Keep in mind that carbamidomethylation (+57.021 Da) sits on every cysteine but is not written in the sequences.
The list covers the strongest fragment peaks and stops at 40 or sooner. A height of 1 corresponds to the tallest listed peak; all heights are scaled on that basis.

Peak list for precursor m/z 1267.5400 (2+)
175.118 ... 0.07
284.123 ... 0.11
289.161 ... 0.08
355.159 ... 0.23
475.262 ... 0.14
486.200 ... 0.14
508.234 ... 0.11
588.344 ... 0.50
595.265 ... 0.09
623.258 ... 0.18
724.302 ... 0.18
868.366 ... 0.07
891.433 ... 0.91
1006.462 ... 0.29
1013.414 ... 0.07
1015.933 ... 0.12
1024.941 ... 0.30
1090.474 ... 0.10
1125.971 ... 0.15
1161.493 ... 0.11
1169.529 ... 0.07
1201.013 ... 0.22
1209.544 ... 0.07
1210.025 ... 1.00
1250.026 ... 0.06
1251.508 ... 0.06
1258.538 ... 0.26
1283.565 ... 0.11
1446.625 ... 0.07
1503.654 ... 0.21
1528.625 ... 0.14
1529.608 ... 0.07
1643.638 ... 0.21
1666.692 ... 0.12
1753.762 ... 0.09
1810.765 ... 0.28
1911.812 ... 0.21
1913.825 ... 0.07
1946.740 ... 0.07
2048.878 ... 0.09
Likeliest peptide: DPAAMHTGSYGYNYN[+0.9840]GMDLSVNR (confidence 0.99)
Theoretical neutral mass: 2533.0638 Da; Error: +0.6 ppm; Explained intensity: 96%; Organism: Homo sapiens; Precursor neutral mass: 2533.065 Da; Order taken from the database: G16-D18, S20-V21
Fragment assignments:
175.118 ... 0.07 = y1
284.123 ... 0.11 = b3
289.161 ... 0.08 = y2
355.159 ... 0.23 = b4
475.262 ... 0.14 = y4
486.200 ... 0.14 = b5
508.234 ... 0.11 = internal-PAAMH
588.344 ... 0.50 = y5
595.265 ... 0.09 = a6
623.258 ... 0.18 = b6
724.302 ... 0.18 = b7
868.366 ... 0.07 = b9
891.433 ... 0.91 = y8
1006.462 ... 0.29 = y9
1013.414 ... 0.07 = b10-H2O
1015.933 ... 0.12 = y18-H2O 2+
1024.941 ... 0.30 = y18 2+
1090.474 ... 0.10 = y19 2+
1125.971 ... 0.15 = y20 2+
1161.493 ... 0.11 = y21 2+
1169.529 ... 0.07 = y10
1201.013 ... 0.22 = y22-H2O 2+
1209.544 ... 0.07 = ?
1210.025 ... 1.00 = y22 2+
1250.026 ... 0.06 = ?
1251.508 ... 0.06 = b12
1258.538 ... 0.26 = p-H2O 2+
1283.565 ... 0.11 = y11
1446.625 ... 0.07 = y12
1503.654 ... 0.21 = y13
1528.625 ... 0.14 = b14
1529.608 ... 0.07 = ?
1643.638 ... 0.21 = b15
1666.692 ... 0.12 = y14
1753.762 ... 0.09 = y15
1810.765 ... 0.28 = y16
1911.812 ... 0.21 = y17
1913.825 ... 0.07 = ?
1946.740 ... 0.07 = b18
2048.878 ... 0.09 = y18

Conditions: Biological source: Homo sapiens. Cleavage enzyme: trypsin. Fragmentation by HCD.